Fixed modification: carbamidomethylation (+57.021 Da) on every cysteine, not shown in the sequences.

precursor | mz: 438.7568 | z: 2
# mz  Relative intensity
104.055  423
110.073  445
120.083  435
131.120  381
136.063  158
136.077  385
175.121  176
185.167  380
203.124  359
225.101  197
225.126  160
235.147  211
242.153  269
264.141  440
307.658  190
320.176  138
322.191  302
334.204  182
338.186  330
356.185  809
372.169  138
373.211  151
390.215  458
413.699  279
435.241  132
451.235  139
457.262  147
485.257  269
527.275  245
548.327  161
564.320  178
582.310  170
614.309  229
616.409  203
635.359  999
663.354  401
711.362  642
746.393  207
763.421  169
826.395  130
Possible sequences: {"LQAIEFR": "99%"}
Mods: none
Molecular formula: C40H65N11O11
Calculated mass: 875.4865 Da
Precursor mass error: +14.3 ppm
Share of listed intensity explained: 27%
Cleavages seen: 6 of 6
From protein: Tetratricopeptide repeat protein (RAK27_09445, A0AAW9K5D1)
Taxon: Carnobacterium maltaromaticum
Order not shown by the fragments: none
Marked peaks:
120.083  F immonium
175.121  y1
225.126  b2-NH3
242.153  b2
322.191  y2
373.211  y6-H2O++
451.235  y3
564.320  y4
635.359  y5
746.393  y6-NH3
763.421  y6
Looks chimeric with: LSHFPIMVDPSHGTGR, 4+, precursor 438.48. Ions: b3 338.186, y4 390.215, b4 485.257, y5 527.275, b5 582.310, y6 614.309, y7 711.362, y8 826.395

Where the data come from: Recorded for this sample: material: bacterial cells; medium: meat simulation medium; time: exponential growth phase. Proteolysis: trypsin. Mass spectrometer: Q Exactive HF-X. Fragmentation method: HCD.